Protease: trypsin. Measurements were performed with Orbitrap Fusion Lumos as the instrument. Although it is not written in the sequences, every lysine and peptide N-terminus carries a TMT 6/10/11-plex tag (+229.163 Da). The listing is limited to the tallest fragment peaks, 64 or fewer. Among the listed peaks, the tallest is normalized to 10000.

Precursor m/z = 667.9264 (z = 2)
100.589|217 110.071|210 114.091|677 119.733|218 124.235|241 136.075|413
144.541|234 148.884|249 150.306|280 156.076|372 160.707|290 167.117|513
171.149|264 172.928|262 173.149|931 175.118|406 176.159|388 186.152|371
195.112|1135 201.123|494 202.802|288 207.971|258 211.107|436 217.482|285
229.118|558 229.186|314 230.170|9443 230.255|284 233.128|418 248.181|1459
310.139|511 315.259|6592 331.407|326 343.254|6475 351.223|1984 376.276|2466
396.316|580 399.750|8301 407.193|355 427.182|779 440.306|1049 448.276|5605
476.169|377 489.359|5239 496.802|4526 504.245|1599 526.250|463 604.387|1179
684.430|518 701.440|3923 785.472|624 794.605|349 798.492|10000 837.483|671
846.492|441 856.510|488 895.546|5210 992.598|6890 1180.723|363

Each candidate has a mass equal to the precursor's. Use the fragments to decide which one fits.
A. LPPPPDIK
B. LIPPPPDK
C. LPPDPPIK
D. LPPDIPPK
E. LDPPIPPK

Answer: A (LPPPPDIK). Matched ions (b and y): 14 for A, 4 for B, 11 for C, 9 for D and 4 for E.

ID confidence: confident
Assigned peaks: {"167.117": "int. PP-CO", "195.112": "int. PP", "201.123": "int. DI-CO", "229.118": "int. DI", "230.170": "tag ion", "310.139": "int. PPD", "315.259": "a1", "343.254": "b1", "351.223": "y4 2+", "376.276": "y1", "399.750": "y5 2+", "407.193": "int. PPPD", "440.306": "b2", "448.276": "y6 2+", "489.359": "y2", "496.802": "y7 2+", "504.245": "int. PPPPD", "604.387": "y3", "701.440": "y4", "798.492": "y5", "846.492": "b6", "895.546": "y6", "992.598": "y7"}